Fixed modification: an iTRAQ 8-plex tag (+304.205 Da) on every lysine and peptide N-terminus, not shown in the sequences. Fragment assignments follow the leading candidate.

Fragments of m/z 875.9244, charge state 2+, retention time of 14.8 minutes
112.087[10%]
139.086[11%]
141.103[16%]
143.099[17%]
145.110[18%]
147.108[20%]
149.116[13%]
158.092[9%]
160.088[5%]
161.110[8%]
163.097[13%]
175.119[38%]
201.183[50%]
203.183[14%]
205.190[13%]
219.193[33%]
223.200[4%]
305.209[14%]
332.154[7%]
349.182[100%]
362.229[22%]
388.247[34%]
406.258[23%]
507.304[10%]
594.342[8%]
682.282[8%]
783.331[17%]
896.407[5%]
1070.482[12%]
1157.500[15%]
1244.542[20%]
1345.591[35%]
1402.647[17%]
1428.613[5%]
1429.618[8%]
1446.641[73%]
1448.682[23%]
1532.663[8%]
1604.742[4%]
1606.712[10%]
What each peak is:
- 175.119: y1
- 349.182: y3
- 682.282: y6
- 783.331: y7
- 896.407: y8
- 1070.482: y10
- 1157.500: y11
- 1244.542: y12
- 1345.591: y13
- 406.258: b1
- 507.304: b2
- 594.342: b3
- 1402.647: b11
- 158.092: y1-17
- 332.154: y3-17
- 112.087: immonium R-17
ID: TTSSSSITSMDSSR - very high
Mods: only the fixed ones
Formula: C61[13C]7H119N20[15N]O30S
Error: -0.9 ppm
Intensity explained: 43%
Cleavages seen: 9 of 13
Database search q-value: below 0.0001
Residues the ladder does not order: S9-D11

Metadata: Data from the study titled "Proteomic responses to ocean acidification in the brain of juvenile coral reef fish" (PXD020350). Species sampled: Acanthochromis polyacanthus. Experimental condition: material: whole brain; time: juvenile, 5 weeks old; extract: protein, tryptic peptides, SCX fractionated; mixed channels: control and elevated CO2 (short-term, long-term, inter-generational) for sensitive and tolerant parental phenotypes. Protein cleavage by trypsin. Instrument: Q Exactive HF.